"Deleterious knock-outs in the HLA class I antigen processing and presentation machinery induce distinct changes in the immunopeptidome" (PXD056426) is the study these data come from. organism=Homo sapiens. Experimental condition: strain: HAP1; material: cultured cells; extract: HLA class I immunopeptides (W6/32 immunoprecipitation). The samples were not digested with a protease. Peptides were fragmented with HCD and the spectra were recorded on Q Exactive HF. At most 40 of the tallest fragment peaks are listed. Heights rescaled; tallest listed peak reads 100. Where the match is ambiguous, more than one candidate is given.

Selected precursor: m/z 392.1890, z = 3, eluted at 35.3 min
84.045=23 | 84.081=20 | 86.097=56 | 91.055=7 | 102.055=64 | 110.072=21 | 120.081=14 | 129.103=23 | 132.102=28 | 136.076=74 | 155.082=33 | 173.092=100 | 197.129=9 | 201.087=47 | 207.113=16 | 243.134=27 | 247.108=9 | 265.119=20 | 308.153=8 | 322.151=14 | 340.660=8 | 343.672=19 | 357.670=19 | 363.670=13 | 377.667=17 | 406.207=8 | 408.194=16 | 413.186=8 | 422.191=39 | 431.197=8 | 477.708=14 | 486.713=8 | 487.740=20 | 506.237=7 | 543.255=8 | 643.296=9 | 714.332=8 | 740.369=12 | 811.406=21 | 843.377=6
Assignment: AEYADRHAEL (confident, 99%)
Mods: none
Chemical formula: C50H75N15O18
Theoretical neutral mass: 1173.5415 Da
Precursor mass error: +3.2 ppm
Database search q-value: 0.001
Source protein: Metastasis-associated protein MTA3 (MTA3, Q9BTC8)
Measured neutral mass: 1173.545 Da
Stretches of unproven order: A1-E2, D5-H7, A8-E9
Peaks accounted for: 84.045: imm E-H2O, 86.097: imm L/I, 102.055: imm E, 110.072: imm H, 132.102: y1, 136.076: imm Y, 173.092: a2, 201.087: b2, 243.134: y2-H2O, 406.207: y7(2+), 413.186: b7-H2O(2+), 422.191: b7(2+), 487.740: y8(2+), 506.237: YADR internal, 543.255: y9-H2O(2+), 740.369: y6, 811.406: y7, 843.377: b7